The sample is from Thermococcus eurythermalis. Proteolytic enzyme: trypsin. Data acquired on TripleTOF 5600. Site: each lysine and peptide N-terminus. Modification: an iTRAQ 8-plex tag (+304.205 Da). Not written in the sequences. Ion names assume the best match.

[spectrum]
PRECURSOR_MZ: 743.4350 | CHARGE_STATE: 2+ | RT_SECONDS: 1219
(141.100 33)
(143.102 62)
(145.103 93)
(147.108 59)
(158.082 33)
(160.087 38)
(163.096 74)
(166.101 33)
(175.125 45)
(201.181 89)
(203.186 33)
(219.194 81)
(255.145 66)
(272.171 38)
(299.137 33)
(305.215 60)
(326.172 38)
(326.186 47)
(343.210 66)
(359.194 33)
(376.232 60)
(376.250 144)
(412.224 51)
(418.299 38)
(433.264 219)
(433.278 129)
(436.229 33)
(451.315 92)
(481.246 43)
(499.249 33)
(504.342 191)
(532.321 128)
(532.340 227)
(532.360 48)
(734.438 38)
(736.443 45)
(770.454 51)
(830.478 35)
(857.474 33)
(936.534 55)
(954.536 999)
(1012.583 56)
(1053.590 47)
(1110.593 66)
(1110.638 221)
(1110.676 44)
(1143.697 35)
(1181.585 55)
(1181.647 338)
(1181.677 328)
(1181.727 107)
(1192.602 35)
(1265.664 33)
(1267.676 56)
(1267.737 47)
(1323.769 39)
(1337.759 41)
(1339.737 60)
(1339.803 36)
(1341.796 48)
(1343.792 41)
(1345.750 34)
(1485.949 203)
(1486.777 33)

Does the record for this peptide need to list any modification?
The answer is no.

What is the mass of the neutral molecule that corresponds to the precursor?
1484.855 Da, calculated as (m/z − 1.00728) × 2.

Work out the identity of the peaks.
mz,ion
343.210,y3
770.454,y8
857.474,y9
954.536,y10
1053.590,y11
1110.638,y12
376.250,b1
433.278,b2
532.340,b3
830.478,b7
326.186,y3-NH3
936.534,y10-H2O
1012.583,b9-H2O
504.342,a3
734.438,parent-H2O++
299.137,int. PSGG
499.249,int. PSGGIS
305.215,cleaved tag

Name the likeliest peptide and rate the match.
  AGVPSGGISIPAR, probability 98%

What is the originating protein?
Peptidase M42 (TEU_11085, A0A097QWK7), residues 303 to 315.

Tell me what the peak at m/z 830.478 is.
The identity of the m/z 830.478 peak is b7: the first 7 residues (AGVPSGG), charge 1+.

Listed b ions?
b1, b2, b3 and b7.

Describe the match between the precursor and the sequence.
Calc. m/z 743.4382, error -4.3 ppm.